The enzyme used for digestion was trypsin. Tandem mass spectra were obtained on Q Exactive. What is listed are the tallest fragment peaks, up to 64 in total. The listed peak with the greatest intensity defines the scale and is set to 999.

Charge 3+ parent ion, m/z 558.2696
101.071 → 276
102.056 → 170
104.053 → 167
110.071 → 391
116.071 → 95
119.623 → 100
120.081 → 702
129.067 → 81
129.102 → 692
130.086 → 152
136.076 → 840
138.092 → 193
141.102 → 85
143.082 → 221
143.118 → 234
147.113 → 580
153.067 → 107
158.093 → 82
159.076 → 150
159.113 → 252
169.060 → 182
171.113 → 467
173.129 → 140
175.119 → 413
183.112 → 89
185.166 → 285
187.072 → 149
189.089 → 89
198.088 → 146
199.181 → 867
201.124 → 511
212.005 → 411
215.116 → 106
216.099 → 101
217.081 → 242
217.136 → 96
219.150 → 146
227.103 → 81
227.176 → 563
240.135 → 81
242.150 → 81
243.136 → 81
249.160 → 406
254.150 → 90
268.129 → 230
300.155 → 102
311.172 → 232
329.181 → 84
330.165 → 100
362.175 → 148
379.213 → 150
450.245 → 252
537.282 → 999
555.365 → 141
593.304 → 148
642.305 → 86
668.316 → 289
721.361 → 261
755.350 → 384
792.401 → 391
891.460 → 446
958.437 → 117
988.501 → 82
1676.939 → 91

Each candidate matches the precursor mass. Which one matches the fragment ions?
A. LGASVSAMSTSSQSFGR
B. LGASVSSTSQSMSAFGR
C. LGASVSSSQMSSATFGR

Chosen: B (LGASVSSTSQSMSAFGR).

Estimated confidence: confident, 99%
Annotated peaks: 101.071 [imm Q] | 104.053 [imm M] | 120.081 [imm F] | 143.118 [a2] | 158.093 [y1-NH3] | 171.113 [b2] | 175.119 [y1] | 198.088 [GAS-H2O internal] | 215.116 [y2-NH3] | 216.099 [GAS internal] | 242.150 [b3] | 311.172 [b4-H2O] | 329.181 [b4] | 379.213 [y3] | 450.245 [y4] | 537.282 [y5] | 668.316 [y6] | 755.350 [y7]